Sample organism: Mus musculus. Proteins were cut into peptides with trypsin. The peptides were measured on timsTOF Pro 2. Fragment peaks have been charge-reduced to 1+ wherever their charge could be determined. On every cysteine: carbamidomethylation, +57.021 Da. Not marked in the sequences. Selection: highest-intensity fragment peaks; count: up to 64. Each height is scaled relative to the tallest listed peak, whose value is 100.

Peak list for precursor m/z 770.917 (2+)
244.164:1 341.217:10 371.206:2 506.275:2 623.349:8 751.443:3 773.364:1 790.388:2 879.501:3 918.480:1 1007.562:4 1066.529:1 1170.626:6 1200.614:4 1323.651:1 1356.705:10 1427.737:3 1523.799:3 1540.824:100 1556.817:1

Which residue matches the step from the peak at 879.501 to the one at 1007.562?
The spacing comes out at 128.061. That corresponds to glutamine (Q), residue mass 128.059.

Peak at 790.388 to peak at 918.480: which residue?
Subtraction gives 128.092, which matches the residue mass of lysine (K) (128.095).

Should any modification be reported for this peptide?
Nope.

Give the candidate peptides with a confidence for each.
LSWFQQKPGQPPK 99%

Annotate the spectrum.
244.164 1 y2
341.217 10 y3
371.206 2 none
506.275 2 none
623.349 8 y6
751.443 3 y7
773.364 1 b6-17
790.388 2 b6
879.501 3 y8
918.480 1 b7
1007.562 4 y9
1066.529 1 none
1170.626 6 none
1200.614 4 b10
1323.651 1 none
1356.705 10 none
1427.737 3 y12
1523.799 3 none
1540.824 100 precursor
1556.817 1 none

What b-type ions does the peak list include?
b6, b7 and b10.